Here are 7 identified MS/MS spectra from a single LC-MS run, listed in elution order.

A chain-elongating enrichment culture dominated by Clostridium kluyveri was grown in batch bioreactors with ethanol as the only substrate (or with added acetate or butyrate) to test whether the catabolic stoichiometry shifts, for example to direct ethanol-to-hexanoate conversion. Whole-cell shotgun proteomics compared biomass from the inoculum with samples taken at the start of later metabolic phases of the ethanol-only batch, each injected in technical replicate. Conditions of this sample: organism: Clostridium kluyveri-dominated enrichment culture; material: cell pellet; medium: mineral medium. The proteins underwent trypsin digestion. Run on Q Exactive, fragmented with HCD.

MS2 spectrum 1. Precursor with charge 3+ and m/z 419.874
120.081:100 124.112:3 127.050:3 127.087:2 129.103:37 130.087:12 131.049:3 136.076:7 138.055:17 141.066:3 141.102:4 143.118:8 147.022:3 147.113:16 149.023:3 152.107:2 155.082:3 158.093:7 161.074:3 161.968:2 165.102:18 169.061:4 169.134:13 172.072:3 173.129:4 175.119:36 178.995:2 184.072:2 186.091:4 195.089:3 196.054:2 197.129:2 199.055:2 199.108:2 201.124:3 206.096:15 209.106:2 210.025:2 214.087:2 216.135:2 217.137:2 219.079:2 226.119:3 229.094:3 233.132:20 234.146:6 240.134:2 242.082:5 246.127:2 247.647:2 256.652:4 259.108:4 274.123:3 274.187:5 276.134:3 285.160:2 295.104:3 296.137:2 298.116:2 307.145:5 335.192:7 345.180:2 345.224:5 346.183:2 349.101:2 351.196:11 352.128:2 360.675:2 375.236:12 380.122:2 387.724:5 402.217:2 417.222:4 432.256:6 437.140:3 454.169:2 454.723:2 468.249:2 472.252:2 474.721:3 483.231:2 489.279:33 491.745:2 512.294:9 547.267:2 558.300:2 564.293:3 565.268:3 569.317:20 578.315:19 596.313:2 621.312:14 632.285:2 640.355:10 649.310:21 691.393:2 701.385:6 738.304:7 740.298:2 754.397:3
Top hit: FQGGNNAGHTVR [secure]
Peak annotations:
175.119: y1
274.187: y2
375.236: y3
512.294: y4
256.652: y4++
569.317: y5
285.160: y5++
640.355: y6
754.397: y7
491.745: y10++
276.134: b2
158.093: y1-NH3
247.647: y4-H2O++
454.723: y9-NH3++
483.231: y10-NH3++
547.267: y11-NH3++
259.108: b2-NH3
229.094: GGN internal
296.137: GHT internal
120.081: immonium F

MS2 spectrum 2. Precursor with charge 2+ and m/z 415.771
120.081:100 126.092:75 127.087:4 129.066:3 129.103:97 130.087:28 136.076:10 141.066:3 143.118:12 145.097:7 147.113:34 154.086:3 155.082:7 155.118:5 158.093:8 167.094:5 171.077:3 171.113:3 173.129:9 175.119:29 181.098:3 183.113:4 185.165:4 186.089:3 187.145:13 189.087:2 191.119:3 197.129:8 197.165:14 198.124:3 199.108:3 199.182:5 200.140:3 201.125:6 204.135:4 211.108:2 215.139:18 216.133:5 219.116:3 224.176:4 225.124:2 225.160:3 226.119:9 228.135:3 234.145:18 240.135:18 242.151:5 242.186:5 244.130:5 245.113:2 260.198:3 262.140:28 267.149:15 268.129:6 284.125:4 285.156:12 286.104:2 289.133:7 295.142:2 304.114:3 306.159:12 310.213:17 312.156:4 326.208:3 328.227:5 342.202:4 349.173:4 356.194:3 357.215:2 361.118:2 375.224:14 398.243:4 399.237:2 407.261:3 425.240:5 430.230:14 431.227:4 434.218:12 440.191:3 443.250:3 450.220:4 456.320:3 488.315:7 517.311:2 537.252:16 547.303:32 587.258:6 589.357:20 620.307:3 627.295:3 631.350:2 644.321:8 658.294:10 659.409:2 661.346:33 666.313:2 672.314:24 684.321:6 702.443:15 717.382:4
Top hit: KLTLIDK [secure]
Peak annotations:
147.113: y1
262.140: y2
375.224: y3
589.357: y5
702.443: y6
242.186: b2
456.320: b4
129.103: y1-H2O
130.087: y1-NH3
244.130: y2-H2O
245.113: y2-NH3
357.215: y3-H2O
224.176: b2-H2O
225.160: b2-NH3
326.208: b3-NH3
407.261: parent-NH3++

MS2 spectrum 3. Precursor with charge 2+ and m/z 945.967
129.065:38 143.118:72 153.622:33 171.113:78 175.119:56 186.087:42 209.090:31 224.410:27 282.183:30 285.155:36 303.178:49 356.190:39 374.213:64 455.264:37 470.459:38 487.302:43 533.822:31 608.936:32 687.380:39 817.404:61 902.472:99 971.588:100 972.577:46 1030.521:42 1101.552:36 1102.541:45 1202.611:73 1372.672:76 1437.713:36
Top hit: AVGQVSM[Oxidation]TAQSQAELAQR [secure]
Peak annotations:
175.119: y1
303.178: y2
374.213: y3
487.302: y4
687.380: y6
902.472: y8
1030.521: y9
1101.552: y10
1202.611: y11
171.113: b2
356.190: b4
455.264: b5
143.118: a2
186.087: GQ internal
285.155: VGQ internal

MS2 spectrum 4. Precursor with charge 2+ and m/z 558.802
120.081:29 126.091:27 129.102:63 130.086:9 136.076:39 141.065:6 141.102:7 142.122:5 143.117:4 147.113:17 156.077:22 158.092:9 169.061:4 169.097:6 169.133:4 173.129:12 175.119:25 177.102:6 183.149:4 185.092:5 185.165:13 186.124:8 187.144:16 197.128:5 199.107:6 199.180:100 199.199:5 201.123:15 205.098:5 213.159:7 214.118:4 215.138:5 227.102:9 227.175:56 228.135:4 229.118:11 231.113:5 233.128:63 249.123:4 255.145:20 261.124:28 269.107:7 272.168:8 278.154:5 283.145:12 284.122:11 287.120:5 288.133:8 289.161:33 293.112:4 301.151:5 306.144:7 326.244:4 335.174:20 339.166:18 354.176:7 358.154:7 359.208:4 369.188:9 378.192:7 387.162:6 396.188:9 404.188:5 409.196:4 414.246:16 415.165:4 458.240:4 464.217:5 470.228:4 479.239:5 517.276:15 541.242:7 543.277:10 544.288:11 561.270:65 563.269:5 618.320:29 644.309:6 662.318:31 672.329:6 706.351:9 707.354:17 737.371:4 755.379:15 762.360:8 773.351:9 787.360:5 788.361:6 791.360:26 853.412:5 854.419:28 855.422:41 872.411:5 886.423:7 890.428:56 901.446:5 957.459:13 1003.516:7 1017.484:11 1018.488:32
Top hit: LLVETPEGMK [secure]
Peak annotations:
147.113: y1
278.154: y2
335.174: y3
464.217: y4
561.270: y5
662.318: y6
791.360: y7
396.188: y7++
890.428: y8
1003.516: y9
227.175: b2
326.244: b3
129.102: y1-H2O
130.086: y1-NH3
261.124: y2-NH3
644.309: y6-H2O
773.351: y7-H2O
872.411: y8-H2O
199.180: a2
284.122: PEG internal
415.165: PEGM internal

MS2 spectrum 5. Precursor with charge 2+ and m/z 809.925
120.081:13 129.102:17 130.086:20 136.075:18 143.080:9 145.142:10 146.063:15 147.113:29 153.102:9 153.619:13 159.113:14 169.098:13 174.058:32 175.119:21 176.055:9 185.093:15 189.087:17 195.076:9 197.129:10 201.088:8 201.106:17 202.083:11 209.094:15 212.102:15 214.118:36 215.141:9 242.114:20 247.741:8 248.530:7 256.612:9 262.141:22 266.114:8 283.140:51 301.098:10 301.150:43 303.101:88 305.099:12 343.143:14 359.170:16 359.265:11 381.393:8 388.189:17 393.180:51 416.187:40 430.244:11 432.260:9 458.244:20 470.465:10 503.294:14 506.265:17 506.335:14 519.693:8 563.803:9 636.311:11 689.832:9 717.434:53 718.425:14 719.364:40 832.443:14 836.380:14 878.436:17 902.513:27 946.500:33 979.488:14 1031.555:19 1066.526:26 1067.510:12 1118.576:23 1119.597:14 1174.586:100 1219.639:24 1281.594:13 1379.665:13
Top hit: VNSVTSEGQPNFVIK [secure]
Peak annotations:
147.113: y1
359.265: y3
506.335: y4
717.434: y6
902.513: y8
1031.555: y9
1118.576: y10
1219.639: y11
214.118: b2
301.150: b3
129.102: y1-H2O
130.086: y1-NH3
283.140: b3-H2O
359.170: PNF internal
458.244: PNFV internal
120.081: immonium F

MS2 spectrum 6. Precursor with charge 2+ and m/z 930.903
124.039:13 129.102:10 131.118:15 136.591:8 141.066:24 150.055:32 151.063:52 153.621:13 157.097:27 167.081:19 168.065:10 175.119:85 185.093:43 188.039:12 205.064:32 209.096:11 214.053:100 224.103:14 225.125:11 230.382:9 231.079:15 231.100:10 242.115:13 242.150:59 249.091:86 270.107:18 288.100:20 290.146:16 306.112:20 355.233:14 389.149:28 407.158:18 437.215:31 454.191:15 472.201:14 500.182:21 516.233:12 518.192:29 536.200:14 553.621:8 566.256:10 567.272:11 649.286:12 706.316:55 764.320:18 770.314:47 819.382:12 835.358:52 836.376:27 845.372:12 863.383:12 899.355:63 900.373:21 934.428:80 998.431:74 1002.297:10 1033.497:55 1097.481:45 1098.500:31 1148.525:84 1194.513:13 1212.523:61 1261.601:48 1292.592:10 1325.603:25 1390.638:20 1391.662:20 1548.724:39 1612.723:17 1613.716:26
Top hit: TM[Oxidation]GTELDVVEGM[Oxidation]EFDR [secure]
Peak annotations:
175.119: y1
290.146: y2
437.215: y3
566.256: y4
770.314: y6
899.355: y7
998.431: y8
1212.523: y10
1325.603: y11
1612.723: y14
249.091: b2
306.112: b3
407.158: b4
536.200: b5
649.286: b6
764.320: b7
863.383: b8
1148.525: b11
706.316: y6-CH4SO
835.358: y7-CH4SO
934.428: y8-CH4SO
1033.497: y9-CH4SO
1194.513: y10-H2O
1261.601: y11-CH4SO
1548.724: y14-CH4SO
185.093: b2-CH4SO
231.079: b2-H2O
242.115: b3-CH4SO
288.100: b3-H2O
389.149: b4-H2O
472.201: b5-CH4SO
518.192: b5-H2O
845.372: b8-H2O
205.064: M[Oxidation]G internal
231.100: TE internal
1613.716: y14 iso1

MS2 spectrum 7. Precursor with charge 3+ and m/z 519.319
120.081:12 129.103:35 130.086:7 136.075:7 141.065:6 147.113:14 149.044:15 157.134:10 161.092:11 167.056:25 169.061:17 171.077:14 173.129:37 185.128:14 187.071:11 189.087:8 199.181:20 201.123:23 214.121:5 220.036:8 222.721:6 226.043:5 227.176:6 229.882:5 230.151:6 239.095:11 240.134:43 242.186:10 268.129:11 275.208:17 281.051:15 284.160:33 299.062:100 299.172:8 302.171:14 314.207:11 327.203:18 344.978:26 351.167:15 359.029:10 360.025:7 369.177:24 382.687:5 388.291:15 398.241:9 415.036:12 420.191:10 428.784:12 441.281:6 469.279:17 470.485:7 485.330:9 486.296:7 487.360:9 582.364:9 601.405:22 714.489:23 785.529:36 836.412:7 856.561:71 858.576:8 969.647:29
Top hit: EGVTSLIAAINVLKK [secure]
Peak annotations:
147.113: y1
275.208: y2
388.291: y3
487.360: y4
601.405: y5
714.489: y6
785.529: y7
856.561: y8
428.784: y8++
969.647: y9
485.330: y9++
187.071: b2
129.103: y1-H2O
130.086: y1-NH3
169.061: b2-H2O
268.129: b3-H2O
369.177: b4-H2O
284.160: TSL-H2O internal
299.172: AIN internal
302.171: TSL internal
314.207: SLI internal
327.203: INV internal
398.241: AINV internal